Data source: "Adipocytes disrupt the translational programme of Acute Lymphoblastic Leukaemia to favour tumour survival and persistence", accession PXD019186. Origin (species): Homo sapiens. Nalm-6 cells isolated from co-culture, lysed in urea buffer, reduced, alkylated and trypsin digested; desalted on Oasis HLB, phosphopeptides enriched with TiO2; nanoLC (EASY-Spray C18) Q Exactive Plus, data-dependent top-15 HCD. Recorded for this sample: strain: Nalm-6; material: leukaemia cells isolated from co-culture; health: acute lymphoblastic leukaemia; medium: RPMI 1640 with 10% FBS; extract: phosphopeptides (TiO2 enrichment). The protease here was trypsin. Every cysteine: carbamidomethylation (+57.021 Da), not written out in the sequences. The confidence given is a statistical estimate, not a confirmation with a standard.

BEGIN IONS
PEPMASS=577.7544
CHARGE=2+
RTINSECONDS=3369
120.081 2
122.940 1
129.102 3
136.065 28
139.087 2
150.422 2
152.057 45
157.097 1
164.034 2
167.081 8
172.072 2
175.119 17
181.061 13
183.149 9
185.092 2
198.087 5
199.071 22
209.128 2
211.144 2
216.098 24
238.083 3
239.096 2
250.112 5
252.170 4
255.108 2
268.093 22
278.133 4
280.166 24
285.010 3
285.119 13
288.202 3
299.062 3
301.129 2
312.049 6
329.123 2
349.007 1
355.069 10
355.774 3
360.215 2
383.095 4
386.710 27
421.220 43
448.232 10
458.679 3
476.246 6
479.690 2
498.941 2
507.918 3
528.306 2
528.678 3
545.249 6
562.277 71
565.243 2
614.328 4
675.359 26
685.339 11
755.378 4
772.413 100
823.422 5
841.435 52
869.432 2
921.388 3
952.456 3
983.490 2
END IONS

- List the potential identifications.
  SQS(ph)PINCIR - 0.99

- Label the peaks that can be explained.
  y6+ = 772.413, y4+ = 562.277, y7-H3PO4+ = 841.435, y7-H3PO4++ = 421.220, y6++ = 386.710, y5+ = 675.359, b2+ = 216.098, b2-NH3+ = 199.071, y1+ = 175.119, b3-H3PO4+ = 285.119, y3+ = 448.232, internal PI-CO = 183.149, y4-NH3+ = 545.249, b2-H2O+ = 198.087, b3+ = 383.095, y6-NH3+ = 755.378, y2+ = 288.202, internal PI = 211.144

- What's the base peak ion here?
  The m/z 772.413 peak is y6+, meaning the last 6 residues (PINCIR), charge 1+.